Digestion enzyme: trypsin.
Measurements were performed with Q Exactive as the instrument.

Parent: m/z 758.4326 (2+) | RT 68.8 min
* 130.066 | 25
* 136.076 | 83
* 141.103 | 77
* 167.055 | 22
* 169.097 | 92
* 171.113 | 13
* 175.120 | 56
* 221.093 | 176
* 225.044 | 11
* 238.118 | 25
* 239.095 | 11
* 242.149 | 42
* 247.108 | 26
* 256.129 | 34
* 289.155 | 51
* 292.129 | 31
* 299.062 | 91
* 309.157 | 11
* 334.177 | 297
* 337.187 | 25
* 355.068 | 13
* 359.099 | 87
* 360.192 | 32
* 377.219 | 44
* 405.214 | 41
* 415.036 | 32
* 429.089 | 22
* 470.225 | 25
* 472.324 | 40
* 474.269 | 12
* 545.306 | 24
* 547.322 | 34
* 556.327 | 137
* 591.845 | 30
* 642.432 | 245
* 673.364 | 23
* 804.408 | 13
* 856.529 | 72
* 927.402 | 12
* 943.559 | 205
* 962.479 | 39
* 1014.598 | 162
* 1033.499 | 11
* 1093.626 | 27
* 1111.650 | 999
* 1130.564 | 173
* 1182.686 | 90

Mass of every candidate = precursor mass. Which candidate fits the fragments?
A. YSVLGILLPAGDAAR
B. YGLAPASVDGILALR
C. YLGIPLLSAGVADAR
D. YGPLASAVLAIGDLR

Pick B, YGLAPASVDGILALR. Match counts for b and y ions: 1 for A, 13 for B, 4 for C and 4 for D.

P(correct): 0.99
Matched peaks:
1111.65  y11
334.18  b3
642.43  y6
943.56  y9
221.09  b2
1014.60  y10
556.33  y11 2+
169.10  int(AP)
1182.69  y12
136.08  imm. Y
141.10  int(AP-CO)
856.53  y8
175.12  y1
377.22  a4
242.15  int(GLA)
405.21  b4
472.32  y4
547.32  y11-H2O 2+
256.13  int(PAS)
591.85  y12 2+
238.12  int(PAS-H2O)
470.23  int(PASVD)
171.11  int(GL)